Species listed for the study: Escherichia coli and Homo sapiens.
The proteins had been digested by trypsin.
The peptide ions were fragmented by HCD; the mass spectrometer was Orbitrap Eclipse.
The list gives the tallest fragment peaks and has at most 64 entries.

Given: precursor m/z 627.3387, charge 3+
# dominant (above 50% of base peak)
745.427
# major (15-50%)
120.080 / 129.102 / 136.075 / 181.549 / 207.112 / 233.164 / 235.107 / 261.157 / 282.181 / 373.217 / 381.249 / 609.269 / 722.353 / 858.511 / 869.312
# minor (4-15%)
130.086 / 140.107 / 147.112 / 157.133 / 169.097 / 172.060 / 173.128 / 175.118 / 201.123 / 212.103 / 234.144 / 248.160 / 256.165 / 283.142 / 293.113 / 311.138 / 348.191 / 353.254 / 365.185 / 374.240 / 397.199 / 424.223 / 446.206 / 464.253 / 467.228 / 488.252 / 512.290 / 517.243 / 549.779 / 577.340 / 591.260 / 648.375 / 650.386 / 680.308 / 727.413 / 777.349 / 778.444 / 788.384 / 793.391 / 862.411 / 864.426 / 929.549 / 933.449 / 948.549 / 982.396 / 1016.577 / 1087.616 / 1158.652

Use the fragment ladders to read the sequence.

Precursor record: m/z 627.3387 | charge 3+ | neutral mass 1878.994 Da.

y ions: C-terminus first, starting mass water plus a proton (19.018):
y1 147.112: +128.094 = K
y2 234.144: +87.032 = S
y3 365.185: +131.041 = M
y4 464.253: +99.068 = V
y5 577.340: +113.087 = L/I
y6 648.375: +71.035 = A
y7 745.427: +97.052 = P
y8 858.511: +113.084 = L/I
y9 929.549: +71.038 = A
y10 1016.577: +87.028 = S
y11 1087.616: +71.039 = A
y12 1158.652: +71.036 = A
Gap from the last y ion to MH+: 721.35 = a stretch of undetermined residues

b series read N-terminus first; origin at a proton (1.007):
b2 235.107: +234.100 = a gap that fits A + Y, or F + S, or H + P (order open)
b3 348.191: +113.084 = L/I
b 609.269: +261.078 = a gap that fits C(+57.02) + T, or M(+15.99) + N (order open)
b 722.353: +113.084 = L/I
b 793.391: +71.038 = A
b 864.426: +71.035 = A

Combined: [234.100]L[261.078]LAASALPALVMSK. These steps give only the mass of each gap. Mass does not tell L from I, so L stands for either.

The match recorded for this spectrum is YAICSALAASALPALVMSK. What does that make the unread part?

YA weighs 234.100, for the gap of 234.100.
CSA weighs 261.078, for the gap of 261.078.
Its calculated mass is 1878.995 Da, and the precursor gives 1878.994.

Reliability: firm
Peak identities: 129.102 [y1-H2O]; 130.086 [y1-NH3]; 136.075 [imm(Y)]; 147.112 [y1]; 169.097 [PA internal]; 207.112 [a2]; 234.144 [y2]; 235.107 [b2]; 256.165 [ALA internal]; 282.181 [ALP internal]; 348.191 [b3]; 365.185 [y3]; 373.217 [y7²⁺]; 381.249 [PALV internal]; 464.253 [y4]; 512.290 [PALVM internal]; 577.340 [y5]; 591.260 [b6-H2O]; 609.269 [b6]; 648.375 [y6]; 722.353 [b7]; 727.413 [y7-H2O]; 745.427 [y7]; 793.391 [b8]; 858.511 [y8]; 864.426 [b9]; 929.549 [y9]; 933.449 [b10-H2O]; 1016.577 [y10]; 1087.616 [y11]; 1158.652 [y12]